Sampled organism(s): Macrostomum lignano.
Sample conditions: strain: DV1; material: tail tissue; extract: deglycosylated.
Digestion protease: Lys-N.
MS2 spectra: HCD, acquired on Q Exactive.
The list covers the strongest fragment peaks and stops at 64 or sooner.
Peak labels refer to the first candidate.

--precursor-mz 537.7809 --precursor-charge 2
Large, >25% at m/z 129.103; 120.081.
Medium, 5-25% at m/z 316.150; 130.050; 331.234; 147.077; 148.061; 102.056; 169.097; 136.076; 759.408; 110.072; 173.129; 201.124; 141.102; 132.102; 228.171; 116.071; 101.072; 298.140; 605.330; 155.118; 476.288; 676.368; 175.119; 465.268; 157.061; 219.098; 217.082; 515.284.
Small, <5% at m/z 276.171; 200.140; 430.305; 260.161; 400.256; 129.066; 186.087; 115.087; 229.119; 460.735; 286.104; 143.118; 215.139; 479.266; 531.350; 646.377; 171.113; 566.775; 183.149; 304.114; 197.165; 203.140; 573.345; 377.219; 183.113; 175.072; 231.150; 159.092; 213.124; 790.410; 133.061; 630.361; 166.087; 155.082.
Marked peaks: 102.056 imm E, 130.050 y1-H2O, 148.061 y1, 219.098 y2, 298.140 y3-H2O, 316.150 y3, 573.345 b5, 630.361 b6, 759.408 b7
Proposed peptide: KSMLLGEPAE, 0.99
Modified residues: none
Molecular formula: C46H79N11O16S
Calculated monoisotopic mass: 1073.5427 Da
Precursor error: +4.2 ppm
Intensity explained: 20%
Bond coverage: 5 of 9
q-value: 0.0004
Order taken from the database: K1-L5